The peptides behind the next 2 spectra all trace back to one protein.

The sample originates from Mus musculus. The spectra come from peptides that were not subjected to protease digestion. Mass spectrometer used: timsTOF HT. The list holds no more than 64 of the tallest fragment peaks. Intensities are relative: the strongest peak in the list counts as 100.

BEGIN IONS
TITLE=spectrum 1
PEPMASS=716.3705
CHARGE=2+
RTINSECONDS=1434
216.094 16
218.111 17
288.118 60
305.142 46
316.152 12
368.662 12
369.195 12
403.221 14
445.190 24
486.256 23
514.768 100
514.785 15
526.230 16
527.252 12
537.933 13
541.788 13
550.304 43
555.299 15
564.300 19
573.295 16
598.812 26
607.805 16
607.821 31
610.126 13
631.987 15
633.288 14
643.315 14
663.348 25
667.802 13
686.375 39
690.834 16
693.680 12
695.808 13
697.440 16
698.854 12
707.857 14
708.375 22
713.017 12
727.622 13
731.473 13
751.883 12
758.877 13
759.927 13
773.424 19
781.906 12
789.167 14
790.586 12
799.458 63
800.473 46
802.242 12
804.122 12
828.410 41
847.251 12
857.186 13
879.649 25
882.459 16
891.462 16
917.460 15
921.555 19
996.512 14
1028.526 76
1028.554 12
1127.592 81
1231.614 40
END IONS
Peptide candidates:
#1 TVDEKILNDVSQA	99%
Identified fragments: 218.11: y2 | 288.12: y3-NH3 | 305.14: y3 | 316.15: b3 | 445.19: b4 | 486.26: int(DEKI) | 514.77: b9²⁺ | 555.30: b10-H2O²⁺ | 564.30: b10²⁺ | 573.30: b5 | 598.81: b11-H2O²⁺ | 607.81: y11-NH3²⁺ | 607.82: b11²⁺ | 633.29: y6 | 686.38: b6 | 707.86: parent-NH3²⁺ | 799.46: b7 | 1028.53: b9 | 1127.59: b10 | 1231.61: y11

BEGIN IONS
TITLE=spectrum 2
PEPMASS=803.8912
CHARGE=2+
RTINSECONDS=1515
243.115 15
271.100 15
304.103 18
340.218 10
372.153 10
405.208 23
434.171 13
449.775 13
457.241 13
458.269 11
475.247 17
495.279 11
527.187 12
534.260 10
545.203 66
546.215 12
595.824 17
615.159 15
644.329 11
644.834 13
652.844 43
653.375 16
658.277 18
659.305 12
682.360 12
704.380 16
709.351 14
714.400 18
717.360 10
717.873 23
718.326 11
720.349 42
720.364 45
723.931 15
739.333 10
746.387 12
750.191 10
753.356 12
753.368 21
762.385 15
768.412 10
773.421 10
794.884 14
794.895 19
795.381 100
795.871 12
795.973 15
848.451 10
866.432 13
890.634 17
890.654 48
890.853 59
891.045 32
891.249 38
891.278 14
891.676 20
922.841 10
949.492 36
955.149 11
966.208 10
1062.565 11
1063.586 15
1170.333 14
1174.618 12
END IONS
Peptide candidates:
#1 [Acetyl]-MENQLTKSVEERT	99%
Identified fragments: 372.15: int(ENQ) | 405.21: y3 | 457.24: int(NQLT) | 475.25: y8²⁺ | 527.19: b4-H2O | 534.26: y4 | 545.20: b4 | 595.82: y10²⁺ | 644.33: y11-NH3²⁺ | 644.83: y11-NH3²⁺+i | 652.84: y11²⁺ | 658.28: b5 | 717.36: y12²⁺ | 720.35: y6 | 794.88: parent-H2O²⁺ | 795.38: parent-NH3²⁺ | 848.45: y7 | 949.49: y8 | 1062.57: y9

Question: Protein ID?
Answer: Peroxisomal carnitine O-octanoyltransferase (Crot, Q9DC50).

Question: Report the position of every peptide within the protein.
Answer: MENQLTKSVEERT (1-13), TVDEKILNDVSQA (371-383).

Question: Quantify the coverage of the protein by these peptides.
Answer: Residues covered: 26; residues in the protein: 612; coverage: 4%.